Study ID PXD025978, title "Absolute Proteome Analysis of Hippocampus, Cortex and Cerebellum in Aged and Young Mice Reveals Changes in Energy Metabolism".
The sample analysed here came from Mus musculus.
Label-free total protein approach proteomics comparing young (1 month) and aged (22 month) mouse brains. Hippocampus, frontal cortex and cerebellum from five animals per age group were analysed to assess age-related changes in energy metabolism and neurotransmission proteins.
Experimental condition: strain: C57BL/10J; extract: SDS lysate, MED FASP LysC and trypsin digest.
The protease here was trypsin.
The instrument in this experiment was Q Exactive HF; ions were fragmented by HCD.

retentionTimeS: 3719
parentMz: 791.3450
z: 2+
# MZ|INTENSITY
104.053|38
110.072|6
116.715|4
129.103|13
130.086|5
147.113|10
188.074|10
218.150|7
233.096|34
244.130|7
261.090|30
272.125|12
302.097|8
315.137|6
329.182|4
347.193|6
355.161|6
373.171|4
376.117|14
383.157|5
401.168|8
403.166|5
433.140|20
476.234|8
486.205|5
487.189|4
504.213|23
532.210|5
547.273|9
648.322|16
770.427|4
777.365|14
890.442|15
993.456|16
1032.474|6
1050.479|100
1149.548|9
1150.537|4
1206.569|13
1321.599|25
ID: MEDGVGCLETAEEAK
Posterior probability: 99%
Other possibilities: none in contention
PTMs: none; Elemental formula: C63H104N16O27S2; Calculated mass: 1580.6698 Da; Precursor error: +3.6 ppm; Measured neutral mass: 1580.675 Da; Order taken from the database: M1-E2
Fragment assignments: [(104.053, "imm(M)"), (129.103, "y1-18"), (130.086, "y1-17"), (147.113, "y1"), (218.150, "y2"), (233.096, "a2"), (261.090, "b2"), (272.125, "DGV internal"), (302.097, "EDG internal"), (329.182, "y3-18"), (347.193, "y3"), (376.117, "b3"), (401.168, "EDGV internal"), (403.166, "GCLE internal"), (433.140, "b4"), (476.234, "y4"), (504.213, "a5"), (532.210, "b5"), (547.273, "y5"), (648.322, "y6"), (777.365, "y7"), (890.442, "y8"), (993.456, "y9"), (1032.474, "y10-18"), (1050.479, "y10"), (1149.548, "y11"), (1206.569, "y12"), (1321.599, "y13")]